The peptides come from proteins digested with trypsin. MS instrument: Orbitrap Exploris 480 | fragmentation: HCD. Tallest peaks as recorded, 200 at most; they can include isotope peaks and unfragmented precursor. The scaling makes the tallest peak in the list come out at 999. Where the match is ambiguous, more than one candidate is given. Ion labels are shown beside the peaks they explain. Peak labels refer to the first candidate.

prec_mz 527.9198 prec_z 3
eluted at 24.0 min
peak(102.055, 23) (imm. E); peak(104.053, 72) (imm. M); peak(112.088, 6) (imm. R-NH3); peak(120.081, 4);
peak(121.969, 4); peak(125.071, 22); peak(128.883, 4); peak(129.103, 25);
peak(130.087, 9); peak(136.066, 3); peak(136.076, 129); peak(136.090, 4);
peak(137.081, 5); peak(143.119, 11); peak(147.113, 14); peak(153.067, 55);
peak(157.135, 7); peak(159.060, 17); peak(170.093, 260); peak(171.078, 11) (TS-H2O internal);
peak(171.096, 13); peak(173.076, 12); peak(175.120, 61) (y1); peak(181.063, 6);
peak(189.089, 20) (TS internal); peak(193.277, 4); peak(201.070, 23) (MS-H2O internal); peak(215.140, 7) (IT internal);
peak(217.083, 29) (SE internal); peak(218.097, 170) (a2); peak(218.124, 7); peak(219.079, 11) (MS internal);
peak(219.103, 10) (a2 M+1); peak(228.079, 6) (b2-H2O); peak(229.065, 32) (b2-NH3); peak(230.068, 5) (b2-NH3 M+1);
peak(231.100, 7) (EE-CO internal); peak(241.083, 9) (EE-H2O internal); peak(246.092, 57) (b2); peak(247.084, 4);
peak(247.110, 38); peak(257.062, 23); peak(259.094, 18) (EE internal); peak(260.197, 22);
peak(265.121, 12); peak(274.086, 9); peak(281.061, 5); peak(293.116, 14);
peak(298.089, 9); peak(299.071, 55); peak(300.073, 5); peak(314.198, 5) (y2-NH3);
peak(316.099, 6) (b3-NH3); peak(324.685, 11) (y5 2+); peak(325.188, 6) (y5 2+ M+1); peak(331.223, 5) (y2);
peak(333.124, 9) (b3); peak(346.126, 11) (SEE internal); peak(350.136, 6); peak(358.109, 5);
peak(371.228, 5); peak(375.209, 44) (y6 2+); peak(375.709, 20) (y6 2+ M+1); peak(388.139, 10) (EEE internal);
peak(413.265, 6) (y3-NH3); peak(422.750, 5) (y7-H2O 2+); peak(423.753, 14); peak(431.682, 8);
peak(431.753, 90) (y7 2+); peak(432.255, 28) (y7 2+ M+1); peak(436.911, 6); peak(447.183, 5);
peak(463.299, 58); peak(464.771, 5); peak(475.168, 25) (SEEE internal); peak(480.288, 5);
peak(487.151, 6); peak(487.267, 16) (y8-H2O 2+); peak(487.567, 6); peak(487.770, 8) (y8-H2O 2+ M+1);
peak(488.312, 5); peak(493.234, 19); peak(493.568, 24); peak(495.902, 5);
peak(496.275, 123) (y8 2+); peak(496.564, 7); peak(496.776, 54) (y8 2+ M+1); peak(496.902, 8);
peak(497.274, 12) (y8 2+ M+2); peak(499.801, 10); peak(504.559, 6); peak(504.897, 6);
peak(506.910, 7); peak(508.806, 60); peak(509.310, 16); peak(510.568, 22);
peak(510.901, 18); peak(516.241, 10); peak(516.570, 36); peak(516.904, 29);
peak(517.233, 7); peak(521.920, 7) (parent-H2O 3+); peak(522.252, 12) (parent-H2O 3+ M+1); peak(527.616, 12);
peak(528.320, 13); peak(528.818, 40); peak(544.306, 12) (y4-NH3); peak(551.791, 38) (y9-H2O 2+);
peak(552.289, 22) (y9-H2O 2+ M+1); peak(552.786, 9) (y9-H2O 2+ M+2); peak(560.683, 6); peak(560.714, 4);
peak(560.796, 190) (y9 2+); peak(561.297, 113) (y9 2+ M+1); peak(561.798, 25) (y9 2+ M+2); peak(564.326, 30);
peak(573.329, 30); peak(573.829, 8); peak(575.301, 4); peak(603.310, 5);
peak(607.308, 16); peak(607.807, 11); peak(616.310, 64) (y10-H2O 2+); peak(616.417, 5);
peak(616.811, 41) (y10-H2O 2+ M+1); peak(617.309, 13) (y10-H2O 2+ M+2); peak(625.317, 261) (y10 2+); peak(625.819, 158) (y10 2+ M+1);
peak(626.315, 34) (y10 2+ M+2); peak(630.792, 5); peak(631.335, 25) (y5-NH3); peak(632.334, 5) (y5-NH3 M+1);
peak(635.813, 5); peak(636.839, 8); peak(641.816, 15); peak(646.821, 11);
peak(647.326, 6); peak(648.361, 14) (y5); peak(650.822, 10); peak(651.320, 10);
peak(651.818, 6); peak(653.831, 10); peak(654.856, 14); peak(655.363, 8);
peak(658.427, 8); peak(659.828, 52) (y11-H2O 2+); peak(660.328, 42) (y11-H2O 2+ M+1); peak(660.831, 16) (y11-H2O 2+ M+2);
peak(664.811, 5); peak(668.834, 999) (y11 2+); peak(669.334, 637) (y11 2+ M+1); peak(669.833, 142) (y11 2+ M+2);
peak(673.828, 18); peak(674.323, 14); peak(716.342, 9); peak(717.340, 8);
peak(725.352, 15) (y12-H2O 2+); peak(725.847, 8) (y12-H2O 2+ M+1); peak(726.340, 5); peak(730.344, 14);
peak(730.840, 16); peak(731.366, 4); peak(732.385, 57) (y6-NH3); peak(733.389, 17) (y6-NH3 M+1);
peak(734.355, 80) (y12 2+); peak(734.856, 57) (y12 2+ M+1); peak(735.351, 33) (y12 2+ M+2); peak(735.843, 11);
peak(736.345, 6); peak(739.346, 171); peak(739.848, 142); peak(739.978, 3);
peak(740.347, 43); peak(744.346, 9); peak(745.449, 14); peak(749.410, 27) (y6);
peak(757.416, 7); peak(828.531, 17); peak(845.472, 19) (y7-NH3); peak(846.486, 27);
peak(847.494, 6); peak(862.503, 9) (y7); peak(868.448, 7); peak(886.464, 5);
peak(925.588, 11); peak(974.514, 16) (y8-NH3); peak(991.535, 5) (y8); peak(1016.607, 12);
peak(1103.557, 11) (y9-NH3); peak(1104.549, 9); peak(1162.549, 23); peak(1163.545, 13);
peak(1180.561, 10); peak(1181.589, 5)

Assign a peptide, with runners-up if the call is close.
NMSEEEITSMVRR
Conf.: 0.99
Runners-up: none

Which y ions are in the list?
y1, y2, y5, y6, y7, y8, y9, y10, y11 and y12.